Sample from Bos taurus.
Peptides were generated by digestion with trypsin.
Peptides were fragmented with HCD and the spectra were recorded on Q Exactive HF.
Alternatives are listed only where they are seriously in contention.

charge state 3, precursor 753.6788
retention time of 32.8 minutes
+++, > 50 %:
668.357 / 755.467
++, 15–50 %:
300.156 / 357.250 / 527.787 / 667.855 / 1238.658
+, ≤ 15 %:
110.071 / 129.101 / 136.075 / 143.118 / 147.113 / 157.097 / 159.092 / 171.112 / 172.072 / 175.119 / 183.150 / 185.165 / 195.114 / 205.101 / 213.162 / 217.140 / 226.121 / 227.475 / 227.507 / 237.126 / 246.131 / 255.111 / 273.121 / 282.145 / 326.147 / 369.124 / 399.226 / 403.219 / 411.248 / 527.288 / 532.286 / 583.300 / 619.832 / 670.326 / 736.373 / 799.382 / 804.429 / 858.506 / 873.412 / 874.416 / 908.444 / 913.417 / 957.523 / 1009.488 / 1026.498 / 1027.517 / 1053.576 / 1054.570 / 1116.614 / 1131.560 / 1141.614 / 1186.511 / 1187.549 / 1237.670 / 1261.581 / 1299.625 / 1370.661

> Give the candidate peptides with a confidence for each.
GNTAAQMSQALC[Carbamidomethyl]LNESGDVHR, probability 99%

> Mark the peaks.
imm H: 110.071
b2: 172.072
y1: 175.119
b3-H2O: 255.111
b3: 273.121
b4-H2O: 326.147
y3: 411.248
y5: 583.300
y6: 670.326
y7: 799.382
y8: 913.417
y9-NH3: 1009.488
y9: 1026.498
y10: 1186.511
y11: 1299.625
y12: 1370.661

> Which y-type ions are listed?
y1, y3, y5, y6, y7, y8, y9, y10, y11 and y12.

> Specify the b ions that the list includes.
b2 and b3.

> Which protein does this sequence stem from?
Serpin B8 (SERPINB8, Q5BIR5), residues 48 to 68.